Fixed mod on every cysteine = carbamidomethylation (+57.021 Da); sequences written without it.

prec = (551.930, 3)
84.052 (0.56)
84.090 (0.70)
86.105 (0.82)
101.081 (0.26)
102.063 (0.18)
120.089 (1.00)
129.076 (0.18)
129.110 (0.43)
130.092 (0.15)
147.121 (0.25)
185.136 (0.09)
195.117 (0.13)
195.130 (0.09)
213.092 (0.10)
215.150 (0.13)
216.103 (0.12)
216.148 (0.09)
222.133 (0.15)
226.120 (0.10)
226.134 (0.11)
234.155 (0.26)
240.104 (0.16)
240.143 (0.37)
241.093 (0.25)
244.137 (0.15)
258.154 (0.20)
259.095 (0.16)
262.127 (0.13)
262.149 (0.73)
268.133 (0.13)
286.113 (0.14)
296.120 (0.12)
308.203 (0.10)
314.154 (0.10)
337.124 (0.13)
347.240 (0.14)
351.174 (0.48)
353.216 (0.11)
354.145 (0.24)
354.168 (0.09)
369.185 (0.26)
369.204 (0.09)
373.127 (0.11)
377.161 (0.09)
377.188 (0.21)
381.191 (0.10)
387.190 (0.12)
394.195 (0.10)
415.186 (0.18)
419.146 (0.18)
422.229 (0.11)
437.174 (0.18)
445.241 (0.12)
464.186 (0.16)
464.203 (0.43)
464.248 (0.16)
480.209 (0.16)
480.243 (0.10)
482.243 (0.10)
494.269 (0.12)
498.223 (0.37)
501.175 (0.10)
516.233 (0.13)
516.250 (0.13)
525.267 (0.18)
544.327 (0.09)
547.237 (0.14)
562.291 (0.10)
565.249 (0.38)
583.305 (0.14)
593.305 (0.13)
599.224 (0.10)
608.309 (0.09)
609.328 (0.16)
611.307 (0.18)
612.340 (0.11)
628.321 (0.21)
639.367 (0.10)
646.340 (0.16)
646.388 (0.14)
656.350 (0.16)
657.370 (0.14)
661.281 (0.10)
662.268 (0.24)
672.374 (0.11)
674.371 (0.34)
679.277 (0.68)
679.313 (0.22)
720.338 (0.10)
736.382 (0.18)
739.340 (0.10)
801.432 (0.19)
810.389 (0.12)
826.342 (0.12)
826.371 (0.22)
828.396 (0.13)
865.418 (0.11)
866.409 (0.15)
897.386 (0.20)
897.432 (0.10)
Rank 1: EKEELQAFNTSDDK
Match confidence: 0.99
Lower-ranked matches: none found
Modifications: none | Formula: C69H108N18O29 | Theoretical neutral mass: 1652.7530 Da | Explained intensity: 18% | Bond coverage: 8 of 13 | Source protein: Small ribosomal subunit protein bS1 (rpsA, P56008) | Observed mass: 1652.768 Da
Peaks accounted for: 377.161: y3; 464.203: y4; 565.249: y5; 679.277: y6; 826.371: y7; 897.386: y8; 387.190: b3; 516.233: b4; 828.396: b7; 547.237: y5-18; 661.281: y6-18; 662.268: y6-17; 498.223: b4-18; 611.307: b5-18; 810.389: b7-18
Likely also present: KTETTLIEQNM[Oxidation]LSK (3+), giving 494.269: y4; 608.309: y5; 674.371: b6; 865.418: y7

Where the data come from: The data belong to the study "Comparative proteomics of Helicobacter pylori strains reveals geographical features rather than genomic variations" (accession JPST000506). Sample details: organism: Helicobacter pylori. Digestion of the proteins employed trypsin.